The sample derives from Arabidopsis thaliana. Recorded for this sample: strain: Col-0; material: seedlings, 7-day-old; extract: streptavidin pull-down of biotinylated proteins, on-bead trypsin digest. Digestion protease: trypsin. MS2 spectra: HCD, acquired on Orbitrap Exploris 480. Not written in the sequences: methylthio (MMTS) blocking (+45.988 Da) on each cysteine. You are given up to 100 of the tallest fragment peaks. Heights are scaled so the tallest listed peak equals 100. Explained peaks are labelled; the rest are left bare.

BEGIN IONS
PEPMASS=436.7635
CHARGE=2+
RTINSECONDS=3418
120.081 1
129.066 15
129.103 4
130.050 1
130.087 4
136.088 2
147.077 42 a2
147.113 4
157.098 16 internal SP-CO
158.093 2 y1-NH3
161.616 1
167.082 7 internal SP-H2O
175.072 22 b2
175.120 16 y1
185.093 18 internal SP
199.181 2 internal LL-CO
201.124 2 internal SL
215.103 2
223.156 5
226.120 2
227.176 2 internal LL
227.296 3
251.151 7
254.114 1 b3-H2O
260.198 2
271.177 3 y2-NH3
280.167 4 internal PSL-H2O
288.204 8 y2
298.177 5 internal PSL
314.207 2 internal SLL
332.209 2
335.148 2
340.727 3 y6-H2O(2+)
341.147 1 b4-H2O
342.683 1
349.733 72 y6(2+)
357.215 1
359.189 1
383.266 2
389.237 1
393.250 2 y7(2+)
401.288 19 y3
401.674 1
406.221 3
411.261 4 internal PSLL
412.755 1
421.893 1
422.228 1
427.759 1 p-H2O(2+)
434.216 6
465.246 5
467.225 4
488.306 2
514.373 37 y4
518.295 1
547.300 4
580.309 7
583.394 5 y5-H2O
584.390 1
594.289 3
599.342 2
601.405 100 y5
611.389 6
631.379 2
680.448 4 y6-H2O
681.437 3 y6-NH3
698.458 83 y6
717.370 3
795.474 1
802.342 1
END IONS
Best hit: SSPSLLLR (confident)
Modified residues: none
Calculated monoisotopic mass: 871.5127 Da
Precursor error: -0.3 ppm
Share of listed intensity explained: 80%
Bonds covered: 7 of 7
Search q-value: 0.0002
Protein's organism: Arabidopsis thaliana
Precursor neutral mass: 871.512 Da
Residues whose order the peaks leave open: none